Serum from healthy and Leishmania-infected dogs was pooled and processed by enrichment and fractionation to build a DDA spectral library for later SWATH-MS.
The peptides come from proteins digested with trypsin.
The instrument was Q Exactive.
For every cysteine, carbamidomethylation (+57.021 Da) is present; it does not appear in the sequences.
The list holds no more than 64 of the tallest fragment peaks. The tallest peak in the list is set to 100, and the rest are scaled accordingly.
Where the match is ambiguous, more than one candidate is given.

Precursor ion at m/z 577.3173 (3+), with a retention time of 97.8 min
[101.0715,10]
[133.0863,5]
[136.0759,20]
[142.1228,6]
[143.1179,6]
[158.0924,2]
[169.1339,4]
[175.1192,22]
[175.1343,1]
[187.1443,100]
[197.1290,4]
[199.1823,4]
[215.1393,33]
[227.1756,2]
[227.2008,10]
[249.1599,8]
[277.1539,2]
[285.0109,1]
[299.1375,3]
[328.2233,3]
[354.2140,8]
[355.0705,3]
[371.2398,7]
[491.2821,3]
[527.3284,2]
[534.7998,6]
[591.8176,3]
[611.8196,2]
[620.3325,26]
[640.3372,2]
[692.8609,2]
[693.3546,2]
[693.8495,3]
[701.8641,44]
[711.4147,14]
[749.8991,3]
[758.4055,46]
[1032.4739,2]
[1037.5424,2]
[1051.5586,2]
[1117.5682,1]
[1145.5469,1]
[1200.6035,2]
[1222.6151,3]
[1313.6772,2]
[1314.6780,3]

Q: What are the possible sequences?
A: TIIYGNSNRPSGVPVR
Est. probability: 0.99

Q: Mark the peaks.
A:
| m/z | ion |
|---|---|
| 136.0759 | imm. Y |
| 158.0924 | y1-NH3 |
| 175.1192 | y1 |
| 187.1443 | a2 |
| 197.1290 | b2-H2O |
| 199.1823 | internal II-CO |
| 215.1393 | b2 |
| 227.1756 | internal II |
| 249.1599 | internal IY-CO |
| 277.1539 | internal IY |
| 328.2233 | b3 |
| 354.2140 | y3-NH3 |
| 371.2398 | y3 |
| 491.2821 | b4 |
| 527.3284 | y5 |
| 534.7998 | y10²⁺ |
| 591.8176 | y11²⁺ |
| 611.8196 | y12-NH3²⁺ |
| 620.3325 | y12²⁺ |
| 692.8609 | y13-H2O²⁺ |
| 693.3546 | y13-NH3²⁺ |
| 701.8641 | y13²⁺ |
| 711.4147 | y7 |
| 749.8991 | y14-NH3²⁺ |
| 758.4055 | y14²⁺ |
| 1051.5586 | y10-NH3 |

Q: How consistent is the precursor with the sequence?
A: The deviation from the calculated m/z of 577.3163 is +1.7 ppm.

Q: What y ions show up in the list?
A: y1, y3, y5, y7, y10, y11, y12, y13 and y14.

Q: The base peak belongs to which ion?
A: The annotation at m/z 187.1443 is a2, which stands for the first 2 residues (TI), charge 1+, minus CO.